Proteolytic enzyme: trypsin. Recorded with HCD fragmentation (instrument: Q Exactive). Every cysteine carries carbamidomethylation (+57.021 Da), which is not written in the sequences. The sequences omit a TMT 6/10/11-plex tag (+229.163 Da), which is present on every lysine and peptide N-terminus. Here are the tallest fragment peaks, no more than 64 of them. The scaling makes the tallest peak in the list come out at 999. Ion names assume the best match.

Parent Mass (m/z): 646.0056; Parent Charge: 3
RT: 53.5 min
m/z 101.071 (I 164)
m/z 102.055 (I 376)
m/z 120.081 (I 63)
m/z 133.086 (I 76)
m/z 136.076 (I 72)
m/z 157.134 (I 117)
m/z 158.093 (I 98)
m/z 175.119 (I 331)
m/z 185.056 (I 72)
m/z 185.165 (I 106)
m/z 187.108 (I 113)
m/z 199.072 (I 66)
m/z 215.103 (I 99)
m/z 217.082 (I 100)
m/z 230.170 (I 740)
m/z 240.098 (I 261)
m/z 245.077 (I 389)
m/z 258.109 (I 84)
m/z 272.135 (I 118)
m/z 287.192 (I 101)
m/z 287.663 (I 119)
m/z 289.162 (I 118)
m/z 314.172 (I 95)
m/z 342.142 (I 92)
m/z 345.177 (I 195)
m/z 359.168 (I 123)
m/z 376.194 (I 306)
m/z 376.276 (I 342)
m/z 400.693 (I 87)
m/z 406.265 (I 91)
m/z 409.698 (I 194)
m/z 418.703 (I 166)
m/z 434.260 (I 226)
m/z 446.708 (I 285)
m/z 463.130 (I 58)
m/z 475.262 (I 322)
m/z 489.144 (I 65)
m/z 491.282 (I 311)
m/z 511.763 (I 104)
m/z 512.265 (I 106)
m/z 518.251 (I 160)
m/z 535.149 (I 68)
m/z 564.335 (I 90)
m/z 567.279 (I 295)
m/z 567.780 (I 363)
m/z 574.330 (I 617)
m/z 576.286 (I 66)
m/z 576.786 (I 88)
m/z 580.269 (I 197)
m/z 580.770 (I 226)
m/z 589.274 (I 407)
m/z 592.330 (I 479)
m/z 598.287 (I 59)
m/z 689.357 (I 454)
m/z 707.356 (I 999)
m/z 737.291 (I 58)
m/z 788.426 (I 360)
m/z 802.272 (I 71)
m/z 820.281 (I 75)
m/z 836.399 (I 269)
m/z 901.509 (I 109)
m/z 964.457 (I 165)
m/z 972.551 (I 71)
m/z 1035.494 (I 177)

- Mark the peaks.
  * 175.119 = y1
* 289.162 = y2
* 376.194 = y3
* 475.262 = y4
* 574.330 = y5
* 689.357 = y6
* 788.426 = y7
* 901.509 = y8
* 972.551 = y9
* 287.192 = b1
* 434.260 = b2
* 491.282 = b3
* 592.330 = b4
* 707.356 = b5
* 836.399 = b6
* 964.457 = b7
* 1035.494 = b8
* 158.093 = y1-NH3
* 272.135 = y2-NH3
* 359.168 = y3-NH3
* 406.265 = a2
* 564.335 = a4
* 187.108 = internal-VS
* 199.072 = internal-TD-H2O
* 215.103 = internal-VD
* 217.082 = internal-TD
* 240.098 = internal-EQ-H2O
* 245.077 = internal-DE
* 258.109 = internal-EQ
* 314.172 = internal-VDV
* 101.071 = Q immonium
* 102.055 = E immonium
* 120.081 = F immonium
* 230.170 = tag ion

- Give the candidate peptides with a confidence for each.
  #1 GFGTDEQAIVDVVSNR (confidence 0.99)

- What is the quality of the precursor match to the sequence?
  Compared with the calculated m/z (646.0040), the error amounts to +2.5 ppm.

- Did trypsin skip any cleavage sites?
  None present.

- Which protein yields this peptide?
  Annexin A7 (Anxa7, Q07076), residues 175 to 190.

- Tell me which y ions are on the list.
  y1, y2, y3, y4, y5, y6, y7, y8 and y9.